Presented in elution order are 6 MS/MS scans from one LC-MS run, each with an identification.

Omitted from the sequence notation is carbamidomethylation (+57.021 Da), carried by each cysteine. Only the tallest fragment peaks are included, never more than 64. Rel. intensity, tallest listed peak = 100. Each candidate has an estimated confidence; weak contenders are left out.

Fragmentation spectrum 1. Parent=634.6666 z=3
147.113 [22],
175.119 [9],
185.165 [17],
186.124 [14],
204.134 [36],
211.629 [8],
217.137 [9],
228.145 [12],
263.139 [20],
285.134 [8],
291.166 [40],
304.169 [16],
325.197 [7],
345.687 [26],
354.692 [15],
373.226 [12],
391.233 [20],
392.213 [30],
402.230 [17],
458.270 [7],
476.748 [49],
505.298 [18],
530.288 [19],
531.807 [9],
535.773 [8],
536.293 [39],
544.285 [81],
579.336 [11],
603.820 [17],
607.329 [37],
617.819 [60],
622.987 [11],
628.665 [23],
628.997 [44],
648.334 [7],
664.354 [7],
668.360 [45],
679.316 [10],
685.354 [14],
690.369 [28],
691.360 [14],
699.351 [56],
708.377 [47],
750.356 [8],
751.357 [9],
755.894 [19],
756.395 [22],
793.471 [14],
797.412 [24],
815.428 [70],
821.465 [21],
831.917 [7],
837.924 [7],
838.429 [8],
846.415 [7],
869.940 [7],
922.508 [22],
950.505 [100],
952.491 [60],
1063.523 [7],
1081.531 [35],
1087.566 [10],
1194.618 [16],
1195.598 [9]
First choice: RAPPNATLEHFYLTSGK
Match probability: 99%
Other contenders: n/a
Precursor mass error: -0.8 ppm; Cleavages seen: 15 of 16; Neutral mass: 1900.978 Da
Annotated peaks: y1 (147.113), y2-H2O (186.124), y2 (204.134), b4^2 (211.629), b2 (228.145), HF internal (285.134), y3 (291.166), b6^2 (304.169), b3 (325.197), b7-H2O^2 (345.687), b7^2 (354.692), y4 (392.213), b8-H2O^2 (402.230), y8^2 (476.748), y5 (505.298), b10-NH3^2 (535.773), b5 (536.293), b10^2 (544.285), a6 (579.336), b6 (607.329), b11^2 (617.819), parent-H2O^3 (628.665), parent-NH3^3 (628.997), y11^2 (648.334), y6 (668.360), b7-H2O (690.369), b12^2 (699.351), b7 (708.377), b13^2 (755.894), b13^2 M+1 (756.395), a8 (793.471), y7-H2O (797.412), y7 (815.428), b8 (821.465), y15^2 (837.924), y15^2 M+1 (838.429), a9 (922.508), b9 (950.505), y8 (952.491), y9-H2O (1063.523), y9 (1081.531), b10 (1087.566), y10 (1194.618)

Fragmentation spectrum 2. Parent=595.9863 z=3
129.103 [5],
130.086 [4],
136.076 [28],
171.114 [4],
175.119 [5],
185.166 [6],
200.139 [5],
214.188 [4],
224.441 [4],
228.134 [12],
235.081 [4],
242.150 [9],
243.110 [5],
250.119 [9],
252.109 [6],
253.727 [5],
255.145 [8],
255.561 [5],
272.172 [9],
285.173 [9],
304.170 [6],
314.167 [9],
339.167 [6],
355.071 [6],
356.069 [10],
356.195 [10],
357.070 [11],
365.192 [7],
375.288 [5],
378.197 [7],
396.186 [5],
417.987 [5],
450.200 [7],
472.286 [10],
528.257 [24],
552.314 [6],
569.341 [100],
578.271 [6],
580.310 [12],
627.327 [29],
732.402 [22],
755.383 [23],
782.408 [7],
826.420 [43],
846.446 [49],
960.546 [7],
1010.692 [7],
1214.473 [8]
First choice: HNIYVQAINYPTVPR picked at isotope +1
Match probability: 90%
Other contenders: n/a
Cleavages seen: 12 of 14; Neutral mass: 1784.937 Da (M+1 peak)
Annotated peaks: imm. Y (136.076), y1 (175.119), y4-NH3^2 (228.134), b2-NH3 (235.081), b2 (252.109), y2-NH3 (255.145), y2 (272.172), y5^2 (285.173), b5^2 (314.167), b3 (365.192), b6^2 (378.197), y4 (472.286), b4 (528.257), y5-NH3 (552.314), y5 (569.341), b5 (627.327), y6 (732.402), b6 (755.383), b7 (826.420), y7 (846.446)

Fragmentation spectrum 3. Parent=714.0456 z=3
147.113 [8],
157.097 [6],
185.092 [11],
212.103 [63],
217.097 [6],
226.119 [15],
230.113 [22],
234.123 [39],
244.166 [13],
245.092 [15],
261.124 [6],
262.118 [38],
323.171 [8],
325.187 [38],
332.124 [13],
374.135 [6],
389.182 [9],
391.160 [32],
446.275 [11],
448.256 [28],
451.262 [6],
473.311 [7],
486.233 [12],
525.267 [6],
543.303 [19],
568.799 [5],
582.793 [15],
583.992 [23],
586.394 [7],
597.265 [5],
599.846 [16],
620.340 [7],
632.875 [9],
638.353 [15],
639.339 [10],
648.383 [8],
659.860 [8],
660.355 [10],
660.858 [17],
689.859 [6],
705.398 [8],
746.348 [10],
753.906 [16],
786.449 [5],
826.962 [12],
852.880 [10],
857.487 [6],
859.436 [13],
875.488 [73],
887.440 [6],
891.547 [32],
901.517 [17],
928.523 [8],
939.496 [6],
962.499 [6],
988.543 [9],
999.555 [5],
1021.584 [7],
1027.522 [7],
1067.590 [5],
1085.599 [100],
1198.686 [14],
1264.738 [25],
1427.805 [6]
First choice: NFEPPQYPYIPAHITKPK
Match probability: 99%
Other contenders: n/a
Precursor mass error: -0.2 ppm; Cleavages seen: 10 of 17; Neutral mass: 2139.115 Da
Annotated peaks: y1 (147.113), a2 (234.123), y2 (244.166), b2-NH3 (245.092), b2 (262.118), PPQ internal (323.171), b3-NH3 (374.135), PQY internal (389.182), b3 (391.160), y8^2 (446.275), y4 (473.311), PPQY internal (486.233), y15^3 (583.992), y5 (586.394), y11^2 (632.875), PAHITK internal (648.383), y12-H2O^2 (705.398), PPQYPY internal (746.348), y14^2 (826.962), y15^2 (875.488), y8 (891.547), y11 (1264.738), y12 (1427.805)

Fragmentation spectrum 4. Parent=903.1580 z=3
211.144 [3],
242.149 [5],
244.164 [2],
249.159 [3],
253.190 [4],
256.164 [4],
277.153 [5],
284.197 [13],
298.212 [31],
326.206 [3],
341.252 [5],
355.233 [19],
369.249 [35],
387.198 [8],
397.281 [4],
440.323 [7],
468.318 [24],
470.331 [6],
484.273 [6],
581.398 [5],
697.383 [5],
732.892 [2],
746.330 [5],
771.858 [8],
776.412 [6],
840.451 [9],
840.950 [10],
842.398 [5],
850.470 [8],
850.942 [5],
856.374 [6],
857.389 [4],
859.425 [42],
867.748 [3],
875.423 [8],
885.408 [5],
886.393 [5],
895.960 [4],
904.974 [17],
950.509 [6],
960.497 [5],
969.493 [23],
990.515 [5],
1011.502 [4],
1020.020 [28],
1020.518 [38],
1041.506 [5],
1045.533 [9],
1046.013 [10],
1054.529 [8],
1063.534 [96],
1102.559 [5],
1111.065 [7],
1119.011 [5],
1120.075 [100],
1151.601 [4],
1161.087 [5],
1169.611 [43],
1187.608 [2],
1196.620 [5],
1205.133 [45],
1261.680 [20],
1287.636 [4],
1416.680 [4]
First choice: AIIAVLSTEEQSAGLQQPSGIGQRPR picked at isotope +1
Match probability: 90%
Other contenders: n/a
Cleavages seen: 13 of 25; Neutral mass: 2706.452 Da (M+1 peak)
Annotated peaks: LQ internal (242.149), IAV internal (284.197), b3 (298.212), a4 (341.252), b4 (369.249), IIAV internal (397.281), a5 (440.323), b5 (468.318), y9^2 (484.273), b6 (581.398), y13^2 (697.383), y14^2 (732.892), y15^2 (776.412), y16^2 (840.451), y16^2 M+1 (840.950), y17-H2O^2 (895.960), y17^2 (904.974), y9-NH3 (950.509), y18-H2O^2 (960.497), y18^2 (969.493), y19-NH3^2 (1011.502), y19^2 (1020.020), y19^2 M+1 (1020.518), y20-H2O^2 (1054.529), y20^2 (1063.534), y21-H2O^2 (1111.065), y21^2 (1120.075), y22-NH3^2 (1161.087), y22^2 (1169.611), y23-NH3^2 (1196.620), y23^2 (1205.133), y24^2 (1261.680)

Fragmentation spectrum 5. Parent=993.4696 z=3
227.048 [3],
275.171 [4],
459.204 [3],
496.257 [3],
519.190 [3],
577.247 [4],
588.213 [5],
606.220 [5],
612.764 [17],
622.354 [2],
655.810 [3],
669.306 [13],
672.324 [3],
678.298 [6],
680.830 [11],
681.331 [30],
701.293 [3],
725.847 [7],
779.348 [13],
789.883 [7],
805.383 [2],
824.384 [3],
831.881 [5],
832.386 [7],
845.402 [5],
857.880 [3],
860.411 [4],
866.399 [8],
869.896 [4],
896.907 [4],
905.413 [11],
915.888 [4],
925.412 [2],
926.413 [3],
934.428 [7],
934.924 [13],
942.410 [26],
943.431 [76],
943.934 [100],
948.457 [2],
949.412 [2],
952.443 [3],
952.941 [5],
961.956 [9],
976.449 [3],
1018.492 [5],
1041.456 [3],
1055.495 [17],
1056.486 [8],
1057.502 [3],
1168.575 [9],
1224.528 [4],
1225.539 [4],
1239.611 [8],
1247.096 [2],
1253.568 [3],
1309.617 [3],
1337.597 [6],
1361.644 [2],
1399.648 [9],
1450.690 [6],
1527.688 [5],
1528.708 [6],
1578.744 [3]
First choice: HDDRLNEESGALLQCALLYTSCAGQR picked at isotope +1
Match probability: 90%
Other contenders: n/a
Cleavages seen: 12 of 25; Neutral mass: 2977.387 Da (M+1 peak)
Annotated peaks: b10^2 (577.247), b11^2 (612.764), b12^2 (669.306), y6 (678.298), b13^2 (725.847), y7 (779.348), b14^2 (789.883), b15^2 (869.896), b16-NH3^2 (896.907), b16^2 (905.413), y8 (942.410), b17-H2O^2 (952.941), b17^2 (961.956), b18^2 (1018.492), y9 (1055.495), y10 (1168.575), b11 (1224.528), b11 M+1 (1225.539), y11 (1239.611), b23^2 (1309.617), b12 (1337.597), y12 (1399.648), b13 (1450.690), y13 (1527.688), b14 (1578.744)

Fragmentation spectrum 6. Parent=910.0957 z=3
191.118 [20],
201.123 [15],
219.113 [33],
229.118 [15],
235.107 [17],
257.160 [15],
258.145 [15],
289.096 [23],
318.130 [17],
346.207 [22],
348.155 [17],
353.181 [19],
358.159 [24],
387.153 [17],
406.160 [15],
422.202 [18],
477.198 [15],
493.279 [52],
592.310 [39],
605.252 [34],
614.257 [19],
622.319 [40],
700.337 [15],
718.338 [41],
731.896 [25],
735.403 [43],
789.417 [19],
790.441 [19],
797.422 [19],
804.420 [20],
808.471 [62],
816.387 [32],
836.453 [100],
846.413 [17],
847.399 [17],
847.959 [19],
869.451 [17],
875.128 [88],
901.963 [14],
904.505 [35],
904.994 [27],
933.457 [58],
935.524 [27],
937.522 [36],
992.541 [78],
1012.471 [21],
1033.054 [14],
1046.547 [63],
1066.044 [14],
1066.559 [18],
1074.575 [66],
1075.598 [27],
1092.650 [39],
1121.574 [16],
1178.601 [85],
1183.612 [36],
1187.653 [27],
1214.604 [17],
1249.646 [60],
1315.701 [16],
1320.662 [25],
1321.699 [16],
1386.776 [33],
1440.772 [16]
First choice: AFEEQLQSWCQAAGEGVTLEFAQK picked at isotope +1
Match probability: 90%
Other contenders: n/a
Cleavages seen: 17 of 23; Neutral mass: 2727.265 Da (M+1 peak)
Annotated peaks: a2 (191.118), b2 (219.113), y2-H2O (257.160), y2-NH3 (258.145), y3 (346.207), b3 (348.155), EEQ internal (387.153), FEE internal (406.160), b4 (477.198), y4 (493.279), b5 (605.252), y5 (622.319), b6-H2O (700.337), b6 (718.338), y6 (735.403), y7 (836.453), b7 (846.413), y8 (935.524), y9 (992.541), y10 (1121.574), y11 (1178.601), y12 (1249.646), y13 (1320.662)
Looks chimeric with: DLEFQLHEPFLLYR/2 at m/z 910.47, with b2 (229.118), b3 (358.159), y6 (808.471), b8 (1012.471), y8 (1074.575), y9 (1187.653)

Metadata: The analysed material came from Homo sapiens. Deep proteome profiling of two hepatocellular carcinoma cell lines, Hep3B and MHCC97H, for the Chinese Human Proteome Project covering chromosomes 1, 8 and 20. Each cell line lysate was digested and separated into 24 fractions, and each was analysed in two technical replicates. Conditions of this sample: run type: fraction series; strain: MHCC97H; material: cells; health: hepatocellular carcinoma; method: Q Exactive, data-dependent LC-MS/MS; fraction: fraction 11. Peptide fragmentation: HCD.